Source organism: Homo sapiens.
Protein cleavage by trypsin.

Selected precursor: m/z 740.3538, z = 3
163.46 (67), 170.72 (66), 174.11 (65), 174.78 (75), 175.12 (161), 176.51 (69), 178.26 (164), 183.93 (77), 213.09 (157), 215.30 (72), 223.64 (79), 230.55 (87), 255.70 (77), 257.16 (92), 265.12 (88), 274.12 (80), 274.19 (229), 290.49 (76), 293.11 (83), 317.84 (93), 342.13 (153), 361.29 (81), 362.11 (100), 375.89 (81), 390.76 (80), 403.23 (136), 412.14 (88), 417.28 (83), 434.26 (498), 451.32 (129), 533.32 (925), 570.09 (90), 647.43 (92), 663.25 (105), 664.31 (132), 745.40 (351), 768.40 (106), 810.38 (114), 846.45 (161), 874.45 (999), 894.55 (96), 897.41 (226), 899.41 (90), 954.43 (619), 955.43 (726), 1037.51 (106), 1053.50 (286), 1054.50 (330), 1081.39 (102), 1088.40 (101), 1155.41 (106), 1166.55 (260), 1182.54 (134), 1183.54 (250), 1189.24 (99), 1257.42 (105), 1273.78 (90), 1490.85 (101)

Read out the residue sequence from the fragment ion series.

A neutral mass of 2218.040 Da follows from the precursor at m/z 740.3538 with charge 3+.

y ladder (C-terminus first), start = water + proton (19.018):
y1 175.12: +156.10 = R
y2 274.19: +99.07 = V
y3 403.23: +129.04 = E
y? 810.38: +407.15 = a stretch that the mass alone does not identify
y? 897.41: +87.03 = S
y? 954.43: +57.02 = G
y? 1053.50: +99.07 = V
y? 1182.54: +129.04 = E
The whole peptide (MH+) lies 1036.51 above the last y ion, matching a stretch that the mass alone does not identify

b ions read from the N-terminal end; the starting point is a proton (1.007):
b1 434.26: +433.25 = E with the terminal +304.21
b2 533.32: +99.06 = V
b4 745.40: +212.08 = a gap consistent with D + P
b5 874.45: +129.05 = E
b6 1037.51: +163.06 = Y
b7 1166.55: +129.04 = E

That gives (tmtpro)-EV(212.08 Da)EYEVGS(407.15 Da)EVR; these steps do not settle the rest.

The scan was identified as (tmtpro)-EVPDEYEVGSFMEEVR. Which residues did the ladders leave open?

The gap of 212.08 is PD, calculated 212.080.
The gap of 407.15 is FME, calculated 407.151.
Peptide mass: 2218.042 Da (calculated).

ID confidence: very high, 99%
Identified fragments: b5 at 874.45, b2 at 533.32, y8 M+1 at 955.43, y8 at 954.43, b1 at 434.26, b4 at 745.40, y9 M+1 at 1054.50, y9 at 1053.50, b7 at 1166.55, y2 at 274.19, y7 at 897.41, a5 at 846.45, y1 at 175.12, internal PD at 213.09, internal PDE at 342.13, y3 at 403.23, y10 at 1182.54, y6 at 810.38, b6 at 1037.51, y2-NH3 at 257.16, internal EY-CO at 265.12, internal EY at 293.11